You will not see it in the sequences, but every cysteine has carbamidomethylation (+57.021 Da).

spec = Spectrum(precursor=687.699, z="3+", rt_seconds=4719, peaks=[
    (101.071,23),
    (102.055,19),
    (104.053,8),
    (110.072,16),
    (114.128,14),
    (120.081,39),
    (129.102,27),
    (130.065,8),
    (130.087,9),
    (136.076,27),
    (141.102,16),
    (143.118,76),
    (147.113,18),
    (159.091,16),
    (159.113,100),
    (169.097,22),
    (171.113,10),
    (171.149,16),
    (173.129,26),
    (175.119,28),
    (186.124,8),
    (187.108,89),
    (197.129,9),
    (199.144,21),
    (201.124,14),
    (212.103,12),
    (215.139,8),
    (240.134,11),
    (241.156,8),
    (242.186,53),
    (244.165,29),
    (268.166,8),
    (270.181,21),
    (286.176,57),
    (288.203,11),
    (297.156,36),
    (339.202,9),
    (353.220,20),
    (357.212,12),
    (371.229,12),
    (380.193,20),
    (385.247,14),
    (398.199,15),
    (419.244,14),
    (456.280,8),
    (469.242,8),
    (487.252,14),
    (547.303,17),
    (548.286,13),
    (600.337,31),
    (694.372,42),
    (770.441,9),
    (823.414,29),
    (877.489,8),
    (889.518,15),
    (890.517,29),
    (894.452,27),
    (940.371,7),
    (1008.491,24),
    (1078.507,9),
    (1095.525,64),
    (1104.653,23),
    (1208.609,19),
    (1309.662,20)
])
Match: SVVVAPAQTLSNAEFQMLR
Certainty: near certain, 99%
Modifications: none
Calculated mass: 2060.0725 Da
Matched intensity: 66%
Measured neutral mass: 2060.075 Da
Order not fixed by the main ion series: S1-V2, P6-Q8
Peak annotations:
| m/z | ion |
|---|---|
| 101.071 | imm(Q) |
| 102.055 | imm(E) |
| 104.053 | imm(M) |
| 120.081 | imm(F) |
| 143.118 | internal-VA-CO |
| 159.113 | a2 |
| 169.097 | b2-H2O |
| 171.113 | internal-VA |
| 171.149 | internal-VV-CO |
| 173.129 | internal-LS-CO |
| 175.119 | y1 |
| 187.108 | b2 |
| 197.129 | internal-TL-H2O |
| 199.144 | internal-VV |
| 201.124 | internal-LS |
| 215.139 | internal-TL |
| 240.134 | internal-APA |
| 268.166 | b3-H2O |
| 270.181 | internal-VVA |
| 286.176 | b3 |
| 288.203 | y2 |
| 297.156 | internal-PAQ |
| 339.202 | internal-VAPA |
| 385.247 | b4 |
| 419.244 | y3 |
| 456.280 | b5 |
| 547.303 | y4 |
| 694.372 | y5 |
| 823.414 | y6 |
| 894.452 | y7 |
| 1008.491 | y8 |
| 1078.507 | y9-NH3 |
| 1095.525 | y9 |
| 1208.609 | y10 |
| 1309.662 | y11 |

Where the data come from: The sample comes from Homo sapiens. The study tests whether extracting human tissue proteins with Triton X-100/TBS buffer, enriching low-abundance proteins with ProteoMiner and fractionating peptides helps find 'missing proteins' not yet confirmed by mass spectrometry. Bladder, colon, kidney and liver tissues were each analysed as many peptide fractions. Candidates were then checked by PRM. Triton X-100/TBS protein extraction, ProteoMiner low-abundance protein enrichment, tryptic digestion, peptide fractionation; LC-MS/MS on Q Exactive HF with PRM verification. Recorded for this sample: material: liver tissue; method: LC-MS/MS, Q Exactive HF. Precursors were fragmented using HCD.